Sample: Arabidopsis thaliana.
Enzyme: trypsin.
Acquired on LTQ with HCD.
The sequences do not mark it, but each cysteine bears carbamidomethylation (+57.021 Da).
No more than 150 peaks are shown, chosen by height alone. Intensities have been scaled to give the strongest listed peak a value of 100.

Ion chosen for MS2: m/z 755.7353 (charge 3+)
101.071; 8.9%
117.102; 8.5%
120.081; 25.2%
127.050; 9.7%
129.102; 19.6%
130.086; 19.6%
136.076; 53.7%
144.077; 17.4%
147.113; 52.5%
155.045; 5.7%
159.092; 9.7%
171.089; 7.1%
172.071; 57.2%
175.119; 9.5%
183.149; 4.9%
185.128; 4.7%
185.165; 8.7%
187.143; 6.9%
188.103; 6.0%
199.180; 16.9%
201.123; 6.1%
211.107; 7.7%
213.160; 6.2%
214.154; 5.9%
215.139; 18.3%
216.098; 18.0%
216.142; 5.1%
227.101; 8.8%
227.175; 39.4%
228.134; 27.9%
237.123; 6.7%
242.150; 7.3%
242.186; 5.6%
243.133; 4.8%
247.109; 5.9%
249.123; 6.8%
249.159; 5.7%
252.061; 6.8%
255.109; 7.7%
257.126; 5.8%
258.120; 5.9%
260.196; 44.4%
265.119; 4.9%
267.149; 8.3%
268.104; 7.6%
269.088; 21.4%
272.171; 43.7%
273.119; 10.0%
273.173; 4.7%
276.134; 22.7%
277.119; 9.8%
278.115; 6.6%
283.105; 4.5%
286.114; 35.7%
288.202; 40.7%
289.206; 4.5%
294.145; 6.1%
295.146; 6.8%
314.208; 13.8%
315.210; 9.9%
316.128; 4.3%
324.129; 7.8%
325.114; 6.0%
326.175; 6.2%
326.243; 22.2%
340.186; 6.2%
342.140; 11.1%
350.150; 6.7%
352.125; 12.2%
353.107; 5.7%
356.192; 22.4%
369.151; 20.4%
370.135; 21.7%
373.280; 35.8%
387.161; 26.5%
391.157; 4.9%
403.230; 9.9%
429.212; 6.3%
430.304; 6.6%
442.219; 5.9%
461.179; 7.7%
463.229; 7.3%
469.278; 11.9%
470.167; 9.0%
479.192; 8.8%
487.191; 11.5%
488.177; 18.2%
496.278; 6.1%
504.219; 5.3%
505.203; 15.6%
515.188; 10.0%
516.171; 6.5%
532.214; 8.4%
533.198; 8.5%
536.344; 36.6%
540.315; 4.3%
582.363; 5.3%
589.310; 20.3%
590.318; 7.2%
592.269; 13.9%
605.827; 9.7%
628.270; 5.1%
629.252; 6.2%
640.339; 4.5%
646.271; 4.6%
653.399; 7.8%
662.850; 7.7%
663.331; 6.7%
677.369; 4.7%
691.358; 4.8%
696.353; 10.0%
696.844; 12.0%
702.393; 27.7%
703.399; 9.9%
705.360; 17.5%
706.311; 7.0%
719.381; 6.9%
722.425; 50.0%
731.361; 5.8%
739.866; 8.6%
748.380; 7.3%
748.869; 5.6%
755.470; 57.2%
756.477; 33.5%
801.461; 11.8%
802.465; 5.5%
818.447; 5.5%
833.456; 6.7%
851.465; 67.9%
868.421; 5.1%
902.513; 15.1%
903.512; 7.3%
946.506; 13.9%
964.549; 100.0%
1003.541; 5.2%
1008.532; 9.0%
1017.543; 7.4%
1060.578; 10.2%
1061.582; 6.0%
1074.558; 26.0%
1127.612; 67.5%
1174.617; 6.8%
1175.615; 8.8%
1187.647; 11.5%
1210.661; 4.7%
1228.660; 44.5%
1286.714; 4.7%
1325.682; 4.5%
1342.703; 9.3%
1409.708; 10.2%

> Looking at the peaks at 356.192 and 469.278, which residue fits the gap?
The residue matching the gap of 113.086 is leucine or isoleucine (L/I), residue mass 113.084.

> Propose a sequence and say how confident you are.
VQQILASTSYNGTTVIWDLR
Chance of being right: 99%

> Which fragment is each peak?
175.119,y1
288.202,y2
403.230,y3
589.310,y4
702.393,y5
801.461,y6
902.513,y7
1060.578,y9
1174.617,y10
228.134,b2
356.192,b3
469.278,b4
582.363,b5
653.399,b6
946.506,y17-H2O++
211.107,b2-NH3
722.425,b7-H2O
255.109,internal NGT-H2O
273.119,internal NGT
314.208,internal TVI
101.071,imm(Q)
136.076,imm(Y)
159.092,imm(W)
289.206,y2 iso1
590.318,y4 iso1
703.399,y5 iso1
802.465,y6 iso1
903.512,y7 iso1
1061.582,y9 iso1
1175.615,y10 iso1

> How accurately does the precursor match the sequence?
The theoretical value, m/z 755.7340, yields a relative error of +1.8 ppm.

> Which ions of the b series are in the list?
b2, b3, b4, b5 and b6.